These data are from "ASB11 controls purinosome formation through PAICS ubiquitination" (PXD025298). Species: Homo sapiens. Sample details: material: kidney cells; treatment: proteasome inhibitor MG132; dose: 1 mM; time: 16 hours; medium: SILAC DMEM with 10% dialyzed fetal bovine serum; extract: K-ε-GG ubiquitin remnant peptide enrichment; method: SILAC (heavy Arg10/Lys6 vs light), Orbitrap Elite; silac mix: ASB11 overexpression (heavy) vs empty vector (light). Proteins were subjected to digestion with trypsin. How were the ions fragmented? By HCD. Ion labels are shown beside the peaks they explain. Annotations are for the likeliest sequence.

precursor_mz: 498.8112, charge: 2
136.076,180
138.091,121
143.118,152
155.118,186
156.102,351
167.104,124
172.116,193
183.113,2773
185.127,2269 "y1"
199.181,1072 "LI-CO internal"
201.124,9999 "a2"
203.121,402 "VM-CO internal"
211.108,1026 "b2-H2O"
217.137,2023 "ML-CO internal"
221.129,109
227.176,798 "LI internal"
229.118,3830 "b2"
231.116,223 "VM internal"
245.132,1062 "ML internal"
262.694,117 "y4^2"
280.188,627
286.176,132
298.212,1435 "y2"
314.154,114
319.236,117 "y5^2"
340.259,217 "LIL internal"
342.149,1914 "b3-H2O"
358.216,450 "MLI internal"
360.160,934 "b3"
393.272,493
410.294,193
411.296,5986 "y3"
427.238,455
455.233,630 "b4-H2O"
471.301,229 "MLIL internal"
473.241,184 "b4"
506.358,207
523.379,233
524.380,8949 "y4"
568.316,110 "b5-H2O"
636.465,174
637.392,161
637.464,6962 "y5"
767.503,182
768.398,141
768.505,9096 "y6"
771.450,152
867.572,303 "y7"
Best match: EVMLILIR[Label:13C(6)15N(4)]
P(correct): 99%
Modified residues: a heavy SILAC label on R8
Molecular formula: C39[13C]6H83N7[15N]4O11S
Calculated monoisotopic mass: 995.6077 Da
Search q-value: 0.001